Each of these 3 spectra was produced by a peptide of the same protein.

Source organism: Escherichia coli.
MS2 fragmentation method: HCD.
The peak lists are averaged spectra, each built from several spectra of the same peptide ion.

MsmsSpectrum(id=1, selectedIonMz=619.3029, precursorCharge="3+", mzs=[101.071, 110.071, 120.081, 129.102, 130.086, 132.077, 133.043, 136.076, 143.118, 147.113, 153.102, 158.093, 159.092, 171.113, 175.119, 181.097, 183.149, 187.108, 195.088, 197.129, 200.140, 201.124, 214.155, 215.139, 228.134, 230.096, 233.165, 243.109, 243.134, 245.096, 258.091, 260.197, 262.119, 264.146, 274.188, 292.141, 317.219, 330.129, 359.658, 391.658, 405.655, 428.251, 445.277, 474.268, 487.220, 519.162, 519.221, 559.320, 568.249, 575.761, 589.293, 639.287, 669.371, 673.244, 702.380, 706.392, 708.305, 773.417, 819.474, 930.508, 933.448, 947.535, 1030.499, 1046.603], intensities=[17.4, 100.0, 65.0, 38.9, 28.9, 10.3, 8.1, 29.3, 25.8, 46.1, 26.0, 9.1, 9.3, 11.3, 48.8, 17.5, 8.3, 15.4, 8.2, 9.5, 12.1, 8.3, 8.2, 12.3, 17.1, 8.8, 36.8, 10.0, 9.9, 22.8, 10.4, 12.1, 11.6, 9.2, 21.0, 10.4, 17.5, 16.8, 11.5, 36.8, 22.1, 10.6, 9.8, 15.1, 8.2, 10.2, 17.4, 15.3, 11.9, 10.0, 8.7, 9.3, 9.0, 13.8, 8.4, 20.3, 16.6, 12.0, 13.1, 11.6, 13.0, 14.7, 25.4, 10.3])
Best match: PM[Oxidation]NC[Carbamidomethyl]PGHVQIFNQGLK, probability 0.99
Fragment ions:
* 101.071 = imm. Q
* 110.071 = imm. H
* 120.081 = imm. F
* 129.102 = y1-18
* 130.086 = y1-17
* 133.043 = imm. C(cam)
* 143.118 = int. GL-28
* 147.113 = y1
* 171.113 = int. GL
* 181.097 = b2-64
* 195.088 = int. GH
* 200.140 = int. VQ-28
* 228.134 = int. VQ
* 230.096 = int. C[Carbamidomethyl]P-28
* 243.109 = int. NQ
* 245.096 = b2
* 258.091 = int. C[Carbamidomethyl]P
* 260.197 = y2
* 262.119 = int. FN
* 292.141 = int. PGH
* 317.219 = y3
* 405.655 = b7^2
* 428.251 = y4-17
* 445.277 = y4
* 474.268 = y8^2
* 519.162 = int. M[Oxidation]NC[Carbamidomethyl]P
* 519.221 = b9^2
* 559.320 = y5
* 575.761 = b10^2
* 669.371 = y12^2
* 673.244 = b6
* 706.392 = y6
* 819.474 = y7
* 930.508 = y8-17
* 947.535 = y8
* 1046.603 = y9

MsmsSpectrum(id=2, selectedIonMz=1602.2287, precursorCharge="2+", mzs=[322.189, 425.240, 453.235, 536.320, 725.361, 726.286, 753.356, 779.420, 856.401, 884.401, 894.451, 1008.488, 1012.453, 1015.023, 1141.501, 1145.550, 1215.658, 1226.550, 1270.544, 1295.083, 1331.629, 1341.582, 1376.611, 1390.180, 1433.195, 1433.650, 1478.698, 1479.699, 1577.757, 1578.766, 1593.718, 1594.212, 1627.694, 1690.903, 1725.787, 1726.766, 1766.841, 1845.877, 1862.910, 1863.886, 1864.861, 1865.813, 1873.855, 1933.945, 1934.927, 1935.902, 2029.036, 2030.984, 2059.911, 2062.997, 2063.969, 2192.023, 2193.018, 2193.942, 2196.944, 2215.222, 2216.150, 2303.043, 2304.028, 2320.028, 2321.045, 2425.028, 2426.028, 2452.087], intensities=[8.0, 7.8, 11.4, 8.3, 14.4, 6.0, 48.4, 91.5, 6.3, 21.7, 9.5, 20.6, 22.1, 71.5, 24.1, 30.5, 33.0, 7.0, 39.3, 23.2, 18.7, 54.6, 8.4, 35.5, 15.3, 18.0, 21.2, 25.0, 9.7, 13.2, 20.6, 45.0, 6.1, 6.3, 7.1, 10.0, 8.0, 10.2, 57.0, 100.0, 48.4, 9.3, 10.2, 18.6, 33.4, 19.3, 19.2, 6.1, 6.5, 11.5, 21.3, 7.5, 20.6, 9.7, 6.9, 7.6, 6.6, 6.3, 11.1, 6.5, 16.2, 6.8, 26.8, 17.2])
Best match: Q[Gln->pyro-Glu]LDLYHMQEEAPGMVFWHNDGWTIFR, probability 0.99
Fragment ions:
* 322.189 = y2
* 425.240 = a4
* 453.235 = b4
* 536.320 = y4
* 725.361 = a6
* 753.356 = b6
* 779.420 = y6
* 856.401 = a7
* 884.401 = b7
* 894.451 = y7
* 1008.488 = y8
* 1012.453 = b8
* 1141.501 = b9
* 1145.550 = y9
* 1270.544 = b10
* 1331.629 = y10
* 1341.582 = b11
* 1478.698 = y11
* 1479.699 = y11 isotope
* 1577.757 = y12
* 1578.766 = y12 isotope
* 1593.718 = precursor-17^2
* 1594.212 = precursor-17^2 isotope
* 1725.787 = b15
* 1726.766 = b15 isotope
* 1845.877 = y15-17
* 1862.910 = y15
* 1863.886 = y15 isotope
* 1864.861 = y15 2nd isotope
* 1933.945 = y16
* 1934.927 = y16 isotope
* 1935.902 = y16 2nd isotope
* 2062.997 = y17
* 2063.969 = y17 isotope
* 2192.023 = y18
* 2303.043 = y19-17
* 2304.028 = y19-17 isotope
* 2425.028 = b20

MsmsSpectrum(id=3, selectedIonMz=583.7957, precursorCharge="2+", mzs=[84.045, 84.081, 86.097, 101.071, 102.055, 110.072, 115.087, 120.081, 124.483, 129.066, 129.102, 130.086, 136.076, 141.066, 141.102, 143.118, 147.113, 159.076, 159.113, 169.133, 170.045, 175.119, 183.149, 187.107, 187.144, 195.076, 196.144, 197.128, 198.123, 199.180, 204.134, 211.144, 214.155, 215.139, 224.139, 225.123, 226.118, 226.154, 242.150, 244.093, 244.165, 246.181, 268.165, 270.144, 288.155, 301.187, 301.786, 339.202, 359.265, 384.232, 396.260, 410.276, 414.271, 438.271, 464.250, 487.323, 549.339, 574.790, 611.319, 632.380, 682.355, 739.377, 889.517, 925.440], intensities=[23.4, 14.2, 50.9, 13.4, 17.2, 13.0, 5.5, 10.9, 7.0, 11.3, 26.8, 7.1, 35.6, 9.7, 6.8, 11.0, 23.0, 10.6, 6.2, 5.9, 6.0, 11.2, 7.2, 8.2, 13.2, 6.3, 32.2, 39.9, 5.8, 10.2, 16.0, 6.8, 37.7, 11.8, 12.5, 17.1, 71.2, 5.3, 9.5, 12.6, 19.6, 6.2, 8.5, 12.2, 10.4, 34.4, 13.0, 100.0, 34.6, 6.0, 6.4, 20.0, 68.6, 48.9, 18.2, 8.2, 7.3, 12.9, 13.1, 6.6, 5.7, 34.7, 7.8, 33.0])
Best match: QLGEGAFYGPK, probability 0.99
Fragment ions:
* 84.045 = imm. E-18
* 84.081 = imm. K-17
* 86.097 = imm. L/I
* 101.071 = a1
* 102.055 = imm. E
* 120.081 = imm. F
* 129.102 = y1-18
* 130.086 = y1-17
* 136.076 = imm. Y
* 147.113 = y1
* 214.155 = a2
* 224.139 = b2-18
* 225.123 = b2-17
* 226.154 = y2-18
* 242.150 = b2
* 244.093 = int. GEG
* 244.165 = y2
* 301.187 = y3
* 464.250 = y4
* 574.790 = precursor-18^2
* 611.319 = y5
* 682.355 = y6
* 739.377 = y7
* 925.440 = y9

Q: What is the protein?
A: Threonine--tRNA ligase (thrS, P0A8M3).

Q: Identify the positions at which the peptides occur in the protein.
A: QLDLYHMQEEAPGMVFWHNDGWTIFR (250-275), PMNCPGHVQIFNQGLK (331-346), QLGEGAFYGPK (455-465).

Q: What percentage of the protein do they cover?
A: Residues covered: 53; residues in the protein: 642; coverage: 8%.